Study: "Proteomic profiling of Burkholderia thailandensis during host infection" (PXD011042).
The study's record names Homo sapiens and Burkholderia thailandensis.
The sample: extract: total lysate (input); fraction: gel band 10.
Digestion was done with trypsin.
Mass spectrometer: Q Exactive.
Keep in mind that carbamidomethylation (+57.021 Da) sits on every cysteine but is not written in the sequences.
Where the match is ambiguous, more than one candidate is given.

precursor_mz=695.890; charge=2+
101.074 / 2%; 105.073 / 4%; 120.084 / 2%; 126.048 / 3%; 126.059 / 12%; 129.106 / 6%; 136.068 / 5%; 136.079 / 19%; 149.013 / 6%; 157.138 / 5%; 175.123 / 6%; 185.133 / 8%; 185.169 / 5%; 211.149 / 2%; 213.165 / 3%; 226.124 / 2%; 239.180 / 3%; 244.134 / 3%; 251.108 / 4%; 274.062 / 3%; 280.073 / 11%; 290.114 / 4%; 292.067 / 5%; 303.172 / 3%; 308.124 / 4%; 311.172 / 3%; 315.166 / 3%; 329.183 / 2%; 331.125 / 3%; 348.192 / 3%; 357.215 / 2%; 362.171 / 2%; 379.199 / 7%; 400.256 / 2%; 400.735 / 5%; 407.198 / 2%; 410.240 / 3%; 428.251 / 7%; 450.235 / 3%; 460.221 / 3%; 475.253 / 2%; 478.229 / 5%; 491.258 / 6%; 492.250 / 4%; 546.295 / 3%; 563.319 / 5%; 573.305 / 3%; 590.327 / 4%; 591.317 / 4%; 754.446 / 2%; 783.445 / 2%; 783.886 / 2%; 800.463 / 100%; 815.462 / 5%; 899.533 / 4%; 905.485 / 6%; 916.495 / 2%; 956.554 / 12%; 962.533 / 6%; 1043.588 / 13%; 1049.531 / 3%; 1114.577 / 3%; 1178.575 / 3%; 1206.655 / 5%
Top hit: LAYSGVPLVSTQR
Reliability: firm, 99%
PTMs: none | Molecular formula: C62H103N17O19 | Calculated mass: 1389.7616 Da | Share of listed intensity explained: 47% | Neutral mass: 1389.765 Da | Order not fixed by the main ion series: L1-A2, P7-L8, S10-R13
Assigned peaks: y7 = 800.463 | y10 = 1043.588 | y9 = 956.554 | y4 = 491.258 | a6 = 563.319 | y11 = 1206.655 | y7++ = 400.735 | internal-YSG = 308.124 | b5 = 492.250 | y8 = 899.533 | b6 = 591.317 | internal-YSG-H2O = 290.114 | y5 = 590.327 | b6-H2O = 573.305 | b3 = 348.192 | b8-H2O = 783.445